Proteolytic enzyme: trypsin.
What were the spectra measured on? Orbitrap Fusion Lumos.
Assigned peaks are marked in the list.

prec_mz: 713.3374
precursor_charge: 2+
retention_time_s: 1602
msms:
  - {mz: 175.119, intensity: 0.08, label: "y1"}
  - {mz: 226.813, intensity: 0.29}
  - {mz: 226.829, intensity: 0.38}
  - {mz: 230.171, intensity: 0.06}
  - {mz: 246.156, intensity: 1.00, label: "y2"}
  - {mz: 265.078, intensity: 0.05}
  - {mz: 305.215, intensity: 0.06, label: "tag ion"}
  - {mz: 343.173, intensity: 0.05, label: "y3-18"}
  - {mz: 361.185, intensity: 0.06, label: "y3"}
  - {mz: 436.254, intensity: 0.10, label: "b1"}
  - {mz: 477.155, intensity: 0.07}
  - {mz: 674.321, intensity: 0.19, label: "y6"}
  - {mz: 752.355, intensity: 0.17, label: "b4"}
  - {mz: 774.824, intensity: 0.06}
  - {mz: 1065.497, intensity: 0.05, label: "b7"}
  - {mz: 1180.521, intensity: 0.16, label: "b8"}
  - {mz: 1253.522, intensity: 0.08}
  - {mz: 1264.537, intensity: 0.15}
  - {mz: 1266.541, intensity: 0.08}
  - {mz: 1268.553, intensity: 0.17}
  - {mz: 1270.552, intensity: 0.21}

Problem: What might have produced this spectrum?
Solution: (+304.21)-MNSDNAQN(+0.98)AR [0.99]

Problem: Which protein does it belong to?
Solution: Methyl-accepting chemotaxis protein (trg, Q6MJZ4), residues 304 to 313.

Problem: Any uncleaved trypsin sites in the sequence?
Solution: No site was missed.